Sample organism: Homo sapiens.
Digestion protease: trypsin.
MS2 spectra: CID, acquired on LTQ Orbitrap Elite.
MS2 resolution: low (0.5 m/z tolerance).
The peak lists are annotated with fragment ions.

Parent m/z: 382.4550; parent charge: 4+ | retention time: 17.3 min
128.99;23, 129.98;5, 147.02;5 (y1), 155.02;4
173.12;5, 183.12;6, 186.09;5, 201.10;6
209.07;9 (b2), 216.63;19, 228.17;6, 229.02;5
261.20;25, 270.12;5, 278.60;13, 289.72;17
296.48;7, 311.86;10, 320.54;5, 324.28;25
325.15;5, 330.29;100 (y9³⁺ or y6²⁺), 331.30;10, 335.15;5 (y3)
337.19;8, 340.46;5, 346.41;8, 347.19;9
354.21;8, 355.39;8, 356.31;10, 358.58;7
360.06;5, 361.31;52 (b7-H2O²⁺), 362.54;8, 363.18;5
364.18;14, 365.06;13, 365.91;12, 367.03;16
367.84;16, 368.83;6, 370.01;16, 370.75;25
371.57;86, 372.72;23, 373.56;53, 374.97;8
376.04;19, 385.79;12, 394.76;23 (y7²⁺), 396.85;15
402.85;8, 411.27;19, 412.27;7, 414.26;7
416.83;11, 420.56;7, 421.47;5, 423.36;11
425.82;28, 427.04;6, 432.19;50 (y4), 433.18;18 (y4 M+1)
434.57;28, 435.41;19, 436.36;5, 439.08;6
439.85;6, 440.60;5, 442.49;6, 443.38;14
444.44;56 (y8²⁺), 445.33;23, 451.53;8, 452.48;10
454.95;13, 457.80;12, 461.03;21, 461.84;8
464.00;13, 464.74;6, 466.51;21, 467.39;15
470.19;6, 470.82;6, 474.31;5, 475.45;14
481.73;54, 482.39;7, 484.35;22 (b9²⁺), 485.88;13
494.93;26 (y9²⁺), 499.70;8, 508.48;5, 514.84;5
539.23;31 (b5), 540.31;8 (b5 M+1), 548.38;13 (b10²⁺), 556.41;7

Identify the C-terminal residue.
Lysine (K).

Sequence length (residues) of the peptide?
It has 14 residues.

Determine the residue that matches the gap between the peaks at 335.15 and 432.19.
They sit 97.04 apart, and that matches proline (P) (residue mass 97.05).

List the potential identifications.
HASDKTVEVKPGMK
Match confidence: 0.99